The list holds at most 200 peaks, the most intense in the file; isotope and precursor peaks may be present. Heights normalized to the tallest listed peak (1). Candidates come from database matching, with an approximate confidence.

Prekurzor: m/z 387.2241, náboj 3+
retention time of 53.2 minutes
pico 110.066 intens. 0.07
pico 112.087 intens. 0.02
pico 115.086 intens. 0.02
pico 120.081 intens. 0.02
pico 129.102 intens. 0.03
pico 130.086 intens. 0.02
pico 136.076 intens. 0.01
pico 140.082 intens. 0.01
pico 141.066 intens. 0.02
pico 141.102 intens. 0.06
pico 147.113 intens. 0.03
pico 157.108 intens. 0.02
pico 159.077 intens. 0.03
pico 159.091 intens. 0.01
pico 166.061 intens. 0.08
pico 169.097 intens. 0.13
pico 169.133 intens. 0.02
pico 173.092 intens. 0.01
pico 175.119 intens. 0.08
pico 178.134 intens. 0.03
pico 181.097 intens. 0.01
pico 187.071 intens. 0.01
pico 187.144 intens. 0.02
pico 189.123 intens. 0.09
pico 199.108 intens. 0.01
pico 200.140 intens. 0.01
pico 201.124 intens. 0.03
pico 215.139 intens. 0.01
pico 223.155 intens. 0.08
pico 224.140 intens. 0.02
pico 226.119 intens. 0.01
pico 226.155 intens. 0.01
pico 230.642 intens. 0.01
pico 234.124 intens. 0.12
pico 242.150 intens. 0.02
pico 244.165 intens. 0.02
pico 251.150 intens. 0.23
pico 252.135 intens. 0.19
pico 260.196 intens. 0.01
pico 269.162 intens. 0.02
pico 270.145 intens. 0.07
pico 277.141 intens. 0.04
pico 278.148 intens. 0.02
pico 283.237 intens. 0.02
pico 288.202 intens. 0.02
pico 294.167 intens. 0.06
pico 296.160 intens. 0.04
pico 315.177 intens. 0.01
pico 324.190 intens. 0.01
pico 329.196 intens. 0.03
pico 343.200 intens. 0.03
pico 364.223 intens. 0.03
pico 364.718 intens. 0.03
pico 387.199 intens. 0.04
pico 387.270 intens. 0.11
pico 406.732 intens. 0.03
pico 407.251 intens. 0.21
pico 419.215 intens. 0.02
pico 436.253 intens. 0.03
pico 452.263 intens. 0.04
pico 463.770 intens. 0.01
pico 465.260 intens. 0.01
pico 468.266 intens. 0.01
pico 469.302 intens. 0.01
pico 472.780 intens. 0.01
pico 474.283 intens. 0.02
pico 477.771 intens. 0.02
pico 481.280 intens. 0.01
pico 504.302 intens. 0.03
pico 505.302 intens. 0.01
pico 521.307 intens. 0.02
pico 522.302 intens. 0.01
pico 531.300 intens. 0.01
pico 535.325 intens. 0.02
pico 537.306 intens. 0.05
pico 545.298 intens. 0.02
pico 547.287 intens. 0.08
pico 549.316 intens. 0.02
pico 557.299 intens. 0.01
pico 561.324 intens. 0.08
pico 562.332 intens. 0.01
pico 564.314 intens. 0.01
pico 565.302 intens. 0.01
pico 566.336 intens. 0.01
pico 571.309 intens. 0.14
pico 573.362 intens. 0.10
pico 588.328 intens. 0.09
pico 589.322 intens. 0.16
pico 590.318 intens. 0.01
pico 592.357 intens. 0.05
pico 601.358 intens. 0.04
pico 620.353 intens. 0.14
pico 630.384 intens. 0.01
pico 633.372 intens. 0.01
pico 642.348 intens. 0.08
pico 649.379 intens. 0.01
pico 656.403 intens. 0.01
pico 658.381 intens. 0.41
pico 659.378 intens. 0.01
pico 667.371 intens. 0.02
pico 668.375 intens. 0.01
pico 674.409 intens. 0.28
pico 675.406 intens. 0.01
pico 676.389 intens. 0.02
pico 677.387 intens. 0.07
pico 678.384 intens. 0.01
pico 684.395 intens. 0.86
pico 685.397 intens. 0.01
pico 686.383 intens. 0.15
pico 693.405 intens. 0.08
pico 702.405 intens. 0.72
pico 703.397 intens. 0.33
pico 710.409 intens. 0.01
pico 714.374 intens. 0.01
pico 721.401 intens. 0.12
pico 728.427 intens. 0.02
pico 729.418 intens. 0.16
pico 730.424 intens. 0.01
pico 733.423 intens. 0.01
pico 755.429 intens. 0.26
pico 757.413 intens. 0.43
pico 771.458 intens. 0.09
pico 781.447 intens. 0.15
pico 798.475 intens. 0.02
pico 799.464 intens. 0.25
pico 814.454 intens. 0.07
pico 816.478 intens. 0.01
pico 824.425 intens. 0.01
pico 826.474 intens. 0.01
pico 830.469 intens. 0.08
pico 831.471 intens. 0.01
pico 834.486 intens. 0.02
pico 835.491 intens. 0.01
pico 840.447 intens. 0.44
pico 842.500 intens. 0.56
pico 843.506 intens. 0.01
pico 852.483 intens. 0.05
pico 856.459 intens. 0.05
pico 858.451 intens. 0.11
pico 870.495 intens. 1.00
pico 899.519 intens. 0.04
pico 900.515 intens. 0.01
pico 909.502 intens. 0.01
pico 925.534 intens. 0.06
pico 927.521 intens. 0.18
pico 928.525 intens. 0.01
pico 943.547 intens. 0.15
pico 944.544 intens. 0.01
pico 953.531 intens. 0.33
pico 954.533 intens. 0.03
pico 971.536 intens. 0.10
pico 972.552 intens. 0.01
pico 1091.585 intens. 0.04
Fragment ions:
189.12	y2 +IG
251.15	b2 +LH
407.25	b3 +R
504.30	b4 +P
601.36	b5 +P
702.41	b6 +T
799.46	b7 +P
870.50	b8 +A
971.54	b9 +T
343.20	y4-H2O
684.40	b6-H2O
781.45	b7-H2O
852.48	b8-H2O
953.53	b9-H2O
223.16	a2
573.36	a5
674.41	a6
771.46	a7
842.50	a8
943.55	a9
252.14	int TPA-H2O
270.15	int TPA
278.15	int PPT-H2O
296.16	int PPT
452.26	int RPPT
565.30	int PPTPAT
112.09	Imm-R-NH3
505.30	b4 isotope
675.41	a6 isotope
685.40	b6-H2O isotope
843.51	a8 isotope
944.54	a9 isotope
954.53	b9-H2O isotope
Candidate: LHRPPTPATIG (prob. 99%)
Mods: none
Error: -0.4 ppm
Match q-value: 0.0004
Residues the ladder does not order: L1-H2, I10-G11

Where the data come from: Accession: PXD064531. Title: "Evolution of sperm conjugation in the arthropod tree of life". Digestion protease: trypsin. The mass spectrometer used for acquisition was Orbitrap Fusion Lumos.